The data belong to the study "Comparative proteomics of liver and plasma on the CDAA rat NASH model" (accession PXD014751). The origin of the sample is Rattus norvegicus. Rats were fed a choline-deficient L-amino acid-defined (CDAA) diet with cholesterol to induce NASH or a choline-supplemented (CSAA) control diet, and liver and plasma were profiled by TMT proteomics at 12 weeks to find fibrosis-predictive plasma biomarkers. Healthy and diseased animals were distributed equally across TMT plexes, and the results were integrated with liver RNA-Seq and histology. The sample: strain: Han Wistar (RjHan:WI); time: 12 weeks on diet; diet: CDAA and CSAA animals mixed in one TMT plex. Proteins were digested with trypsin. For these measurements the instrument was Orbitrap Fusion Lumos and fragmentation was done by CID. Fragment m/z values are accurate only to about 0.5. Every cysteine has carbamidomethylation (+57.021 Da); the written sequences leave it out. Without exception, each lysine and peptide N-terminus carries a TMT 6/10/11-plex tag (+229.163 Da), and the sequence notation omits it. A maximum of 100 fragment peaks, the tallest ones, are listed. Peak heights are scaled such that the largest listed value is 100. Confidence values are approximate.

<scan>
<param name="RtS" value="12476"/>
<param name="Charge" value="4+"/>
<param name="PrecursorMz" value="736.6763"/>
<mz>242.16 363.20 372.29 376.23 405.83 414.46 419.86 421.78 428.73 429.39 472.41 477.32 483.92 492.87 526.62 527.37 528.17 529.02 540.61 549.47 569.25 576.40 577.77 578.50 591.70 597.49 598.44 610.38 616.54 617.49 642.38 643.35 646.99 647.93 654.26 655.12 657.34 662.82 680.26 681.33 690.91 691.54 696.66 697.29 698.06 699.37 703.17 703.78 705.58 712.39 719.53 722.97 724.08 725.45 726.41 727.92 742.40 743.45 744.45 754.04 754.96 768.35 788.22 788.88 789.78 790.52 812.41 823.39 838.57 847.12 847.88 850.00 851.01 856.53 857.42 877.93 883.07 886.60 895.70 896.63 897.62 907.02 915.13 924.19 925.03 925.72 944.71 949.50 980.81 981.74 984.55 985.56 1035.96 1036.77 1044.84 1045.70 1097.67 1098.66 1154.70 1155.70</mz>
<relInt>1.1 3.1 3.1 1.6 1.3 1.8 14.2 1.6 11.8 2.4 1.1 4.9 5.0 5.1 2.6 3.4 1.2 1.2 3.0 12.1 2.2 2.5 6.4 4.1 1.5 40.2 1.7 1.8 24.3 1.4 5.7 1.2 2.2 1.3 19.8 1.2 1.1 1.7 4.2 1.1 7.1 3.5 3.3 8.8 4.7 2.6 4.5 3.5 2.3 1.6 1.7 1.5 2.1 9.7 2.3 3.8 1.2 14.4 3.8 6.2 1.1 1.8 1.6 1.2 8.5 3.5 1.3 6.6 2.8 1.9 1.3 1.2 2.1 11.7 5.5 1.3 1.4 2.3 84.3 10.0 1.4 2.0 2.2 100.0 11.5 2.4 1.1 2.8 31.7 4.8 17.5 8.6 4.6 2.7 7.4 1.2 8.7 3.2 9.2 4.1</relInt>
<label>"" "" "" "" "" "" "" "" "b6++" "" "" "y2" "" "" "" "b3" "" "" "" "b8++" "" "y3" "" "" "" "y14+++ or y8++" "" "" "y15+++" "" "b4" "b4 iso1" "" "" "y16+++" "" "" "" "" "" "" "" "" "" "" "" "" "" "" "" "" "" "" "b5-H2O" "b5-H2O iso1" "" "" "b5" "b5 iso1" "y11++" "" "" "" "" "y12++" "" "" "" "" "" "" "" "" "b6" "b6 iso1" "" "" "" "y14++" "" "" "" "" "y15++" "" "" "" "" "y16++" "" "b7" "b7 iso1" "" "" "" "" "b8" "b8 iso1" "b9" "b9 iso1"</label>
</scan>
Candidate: ALLDTLQLGPDALTVHLTHEVTK
Probability: 0.99
Mods: only the fixed ones; Monoisotopic mass: 2942.6847 Da; Matched intensity: 67%; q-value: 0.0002; Precursor neutral mass: 2942.676 Da